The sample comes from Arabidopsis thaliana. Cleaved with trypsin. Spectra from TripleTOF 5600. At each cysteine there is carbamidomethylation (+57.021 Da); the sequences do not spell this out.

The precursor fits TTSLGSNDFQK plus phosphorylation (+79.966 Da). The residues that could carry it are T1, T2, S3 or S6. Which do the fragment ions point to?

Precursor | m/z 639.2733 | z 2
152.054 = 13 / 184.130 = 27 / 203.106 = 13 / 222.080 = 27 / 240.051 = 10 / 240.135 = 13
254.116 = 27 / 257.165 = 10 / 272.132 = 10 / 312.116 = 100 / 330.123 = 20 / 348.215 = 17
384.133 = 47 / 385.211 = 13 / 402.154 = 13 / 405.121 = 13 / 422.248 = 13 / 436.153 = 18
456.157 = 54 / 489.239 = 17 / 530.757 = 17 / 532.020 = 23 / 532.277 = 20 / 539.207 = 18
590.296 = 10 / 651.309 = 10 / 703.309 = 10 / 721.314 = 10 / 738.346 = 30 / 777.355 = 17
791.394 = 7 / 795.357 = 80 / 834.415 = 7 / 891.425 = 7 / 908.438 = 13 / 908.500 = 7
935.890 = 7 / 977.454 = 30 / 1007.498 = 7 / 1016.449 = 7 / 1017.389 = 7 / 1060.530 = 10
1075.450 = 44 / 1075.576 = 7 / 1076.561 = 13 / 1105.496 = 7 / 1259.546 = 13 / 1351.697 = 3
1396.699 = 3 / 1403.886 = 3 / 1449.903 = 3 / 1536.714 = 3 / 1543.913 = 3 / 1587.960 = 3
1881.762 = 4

Ion evidence (b2 at 203.106 and y9 at 1075.450) fits S3, not T2. Ion evidence (b2 at 203.106 and y9 at 1075.450) fits S3, not T1. Evidence: y6 at 738.346, y7 at 795.357 and y8 at 908.438. Fits S3. Does not fit S6. TTS(+79.97)LGSNDFQK, with S3 as the site.

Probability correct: 99%
Ion assignments: 203.11 (b2); 385.21 (b4-98); 422.25 (y3); 489.24 (y9-98^2); 590.30 (prec-98^2); 651.31 (y5); 721.31 (y6-17); 738.35 (y6); 777.36 (y7-18); 795.36 (y7); 891.43 (y8-17); 908.44 (y8); 977.45 (y9-98); 1075.45 (y9)